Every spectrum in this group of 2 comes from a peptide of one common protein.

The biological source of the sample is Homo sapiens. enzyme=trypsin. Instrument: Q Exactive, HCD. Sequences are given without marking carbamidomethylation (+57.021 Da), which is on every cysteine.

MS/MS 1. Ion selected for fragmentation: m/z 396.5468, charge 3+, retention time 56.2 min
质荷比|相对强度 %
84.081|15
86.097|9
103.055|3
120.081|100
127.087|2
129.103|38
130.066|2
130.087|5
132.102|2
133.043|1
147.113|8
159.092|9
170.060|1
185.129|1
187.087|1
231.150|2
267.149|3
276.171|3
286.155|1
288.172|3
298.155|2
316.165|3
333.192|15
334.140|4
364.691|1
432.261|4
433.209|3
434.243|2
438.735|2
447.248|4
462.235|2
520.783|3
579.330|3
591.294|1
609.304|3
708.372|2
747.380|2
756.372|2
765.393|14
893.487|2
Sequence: FFKGEFVWK
Certainty: almost certain, 99%
Alternative assignments: none found
Labelled peaks: Imm-F = 120.08, y1-18 = 129.10, y2 = 333.19, Imm-K-17 = 84.08, y6 = 765.39, Imm-W = 159.09, y1 = 147.11, y1-17 = 130.09, y7^2 = 447.25, y3 = 432.26, int(GEF) = 334.14, a2 = 267.15, y2-17 = 316.17, int(FK) = 276.17, y8^2 = 520.78, int(GEFV) = 433.21, y4 = 579.33, b5 = 609.30, int(FKGE) = 462.24, y7-17^2 = 438.74, y6-18 = 747.38, b6 = 756.37, y7 = 893.49, y5 = 708.37, int(VW) = 286.16, b5-18 = 591.29

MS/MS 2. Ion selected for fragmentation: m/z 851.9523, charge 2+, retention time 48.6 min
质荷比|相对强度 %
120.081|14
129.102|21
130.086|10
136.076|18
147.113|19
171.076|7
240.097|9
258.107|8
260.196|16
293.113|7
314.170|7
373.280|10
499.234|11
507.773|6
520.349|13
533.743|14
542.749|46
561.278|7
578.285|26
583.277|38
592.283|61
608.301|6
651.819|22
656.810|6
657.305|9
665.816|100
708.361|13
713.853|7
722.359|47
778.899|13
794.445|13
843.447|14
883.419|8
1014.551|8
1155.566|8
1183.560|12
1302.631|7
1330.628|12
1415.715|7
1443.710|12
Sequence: DAAFRQGHNSVFLIK
Certainty: almost certain, 99%
Alternative assignments: none found
Labelled peaks: b12^2 = 665.82, b11^2 = 592.28, b13^2 = 722.36, b10^2 = 542.75, b11-18^2 = 583.28, y1-18 = 129.10, y1 = 147.11, y2 = 260.20, p-17^2 = 843.45, b10-18^2 = 533.74, Imm-F = 120.08, b14^2 = 778.90, y14^2 = 794.45, y4 = 520.35, b12 = 1330.63, b13 = 1443.71, b11 = 1183.56, b9^2 = 499.23, y3 = 373.28, y1-17 = 130.09, b12-17^2 = 657.31, b3-18 = 240.10, b8 = 883.42, a11 = 1155.57, b3 = 258.11, a13 = 1415.72, a12 = 1302.63, b5 = 561.28, b12-18^2 = 656.81

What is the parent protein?
Hemopexin (HPX, P02790).

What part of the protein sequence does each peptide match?
FFKGEFVWK (69-77), DAAFRQGHNSVFLIK (98-112).

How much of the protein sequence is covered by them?
Coverage 5% (24/462 residues).